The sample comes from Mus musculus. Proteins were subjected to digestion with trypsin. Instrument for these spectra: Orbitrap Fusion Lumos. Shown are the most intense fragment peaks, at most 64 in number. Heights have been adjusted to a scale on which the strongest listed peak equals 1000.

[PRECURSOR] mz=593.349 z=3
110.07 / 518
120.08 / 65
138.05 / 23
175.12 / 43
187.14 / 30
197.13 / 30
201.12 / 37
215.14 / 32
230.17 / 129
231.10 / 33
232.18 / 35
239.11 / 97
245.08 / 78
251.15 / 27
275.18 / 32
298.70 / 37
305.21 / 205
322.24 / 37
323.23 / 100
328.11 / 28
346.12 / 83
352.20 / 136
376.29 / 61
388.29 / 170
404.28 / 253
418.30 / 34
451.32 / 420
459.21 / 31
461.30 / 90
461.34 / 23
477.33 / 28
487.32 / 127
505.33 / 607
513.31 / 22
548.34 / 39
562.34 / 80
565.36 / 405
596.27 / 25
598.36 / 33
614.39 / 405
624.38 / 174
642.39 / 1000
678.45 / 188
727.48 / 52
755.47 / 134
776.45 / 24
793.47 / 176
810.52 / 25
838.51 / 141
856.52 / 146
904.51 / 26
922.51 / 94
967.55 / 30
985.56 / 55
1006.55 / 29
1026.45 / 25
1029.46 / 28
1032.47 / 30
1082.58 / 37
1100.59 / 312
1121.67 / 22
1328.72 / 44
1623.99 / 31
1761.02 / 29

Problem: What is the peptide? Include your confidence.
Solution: (tmtpro)-VTHLTEDLNK(tmtpro), probability 99%

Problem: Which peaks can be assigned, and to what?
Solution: y1 (451.32); y2 (565.36); y3 (678.45); y4 (793.47); y5 (922.51); b1 (404.28); b2 (505.33); b3 (642.39); b4 (755.47); b5 (856.52); b6 (985.56); b7 (1100.59); y2-NH3 (548.34); y4-NH3 (776.45); y5-H2O (904.51); y6-NH3 (1006.55); b2-H2O (487.32); b3-H2O (624.38); b5-H2O (838.51); b6-H2O (967.55); b7-H2O (1082.58); a1 (376.29); a2 (477.33); a3 (614.39); a4 (727.48); internal-LT-CO (187.14); internal-LT-H2O (197.13); internal-LT (215.14); internal-TE (231.10); internal-TH (239.11); internal-ED (245.08); internal-HL (251.15); internal-TED-H2O (328.11); internal-TED (346.12); internal-THL (352.20); internal-LTED (459.21); Imm-H (110.07); intact tag (305.21)

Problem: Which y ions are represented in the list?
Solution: y1, y2, y3, y4 and y5.

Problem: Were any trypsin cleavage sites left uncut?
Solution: It has none.

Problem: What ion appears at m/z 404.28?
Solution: At m/z 404.28 the ion is b1, which denotes the first residue (V), charge 1+.